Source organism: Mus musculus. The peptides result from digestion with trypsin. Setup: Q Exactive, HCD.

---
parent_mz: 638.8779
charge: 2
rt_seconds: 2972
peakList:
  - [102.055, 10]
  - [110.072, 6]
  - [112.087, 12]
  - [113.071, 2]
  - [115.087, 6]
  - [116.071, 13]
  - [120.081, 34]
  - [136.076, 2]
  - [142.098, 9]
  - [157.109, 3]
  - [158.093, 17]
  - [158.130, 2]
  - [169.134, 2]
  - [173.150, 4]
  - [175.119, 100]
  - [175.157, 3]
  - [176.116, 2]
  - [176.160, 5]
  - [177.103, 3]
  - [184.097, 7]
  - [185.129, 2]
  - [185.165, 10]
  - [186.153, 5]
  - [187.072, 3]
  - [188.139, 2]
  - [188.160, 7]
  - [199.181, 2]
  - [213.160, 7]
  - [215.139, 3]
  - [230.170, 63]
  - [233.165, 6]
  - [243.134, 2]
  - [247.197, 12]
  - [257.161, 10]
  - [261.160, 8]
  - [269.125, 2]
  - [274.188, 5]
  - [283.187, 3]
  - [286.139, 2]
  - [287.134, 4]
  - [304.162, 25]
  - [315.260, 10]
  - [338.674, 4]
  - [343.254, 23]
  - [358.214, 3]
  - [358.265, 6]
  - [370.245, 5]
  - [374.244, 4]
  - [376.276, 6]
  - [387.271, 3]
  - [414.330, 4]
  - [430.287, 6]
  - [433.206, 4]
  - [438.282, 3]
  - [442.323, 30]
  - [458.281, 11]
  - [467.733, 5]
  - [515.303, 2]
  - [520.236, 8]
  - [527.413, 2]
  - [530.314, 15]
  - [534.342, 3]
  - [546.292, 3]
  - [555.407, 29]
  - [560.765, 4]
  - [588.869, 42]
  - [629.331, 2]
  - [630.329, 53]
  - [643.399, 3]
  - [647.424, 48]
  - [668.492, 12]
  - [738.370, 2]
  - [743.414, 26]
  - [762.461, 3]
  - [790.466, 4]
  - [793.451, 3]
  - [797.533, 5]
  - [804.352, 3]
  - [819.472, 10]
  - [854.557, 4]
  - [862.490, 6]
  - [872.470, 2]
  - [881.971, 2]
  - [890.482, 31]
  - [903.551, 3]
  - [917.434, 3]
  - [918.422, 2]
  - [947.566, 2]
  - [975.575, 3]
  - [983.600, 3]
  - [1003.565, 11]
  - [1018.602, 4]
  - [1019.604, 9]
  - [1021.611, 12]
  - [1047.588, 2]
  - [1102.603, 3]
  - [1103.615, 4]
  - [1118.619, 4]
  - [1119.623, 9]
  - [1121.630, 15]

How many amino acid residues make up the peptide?
8 residues long.

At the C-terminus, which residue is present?
That is arginine (R).

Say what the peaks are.
175.119 (y1 +R) | 274.188 (y2 +V) | 387.271 (y3 +L) | 534.342 (y4 +F) | 647.424 (y5 +I) | 819.472 (y7 +GD) | 458.281 (b1 +[+229.1629]-K[+100.0160]) | 515.303 (b2 +G) | 630.329 (b3 +D) | 743.414 (b4 +I) | 890.482 (b5 +F) | 1003.565 (b6 +L) | 157.109 (y1-H2O) | 158.093 (y1-NH3) | 257.161 (y2-NH3) | 370.245 (y3-NH3) | 872.470 (b5-H2O) | 430.287 (a1) | 862.490 (a5) | 975.575 (a6) | 286.139 (internal GDI) | 374.244 (internal IFL) | 433.206 (internal GDIF) | 112.087 (R-NH3 immonium) | 120.081 (F immonium) | 230.170 (tag ion)

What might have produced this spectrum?
[+229.1629]-K[+100.0160]GDIFLVR
Est. probability: 90%
Close rivals: nothing close

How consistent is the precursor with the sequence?
The expected m/z is 638.8768, making the error +1.8 ppm.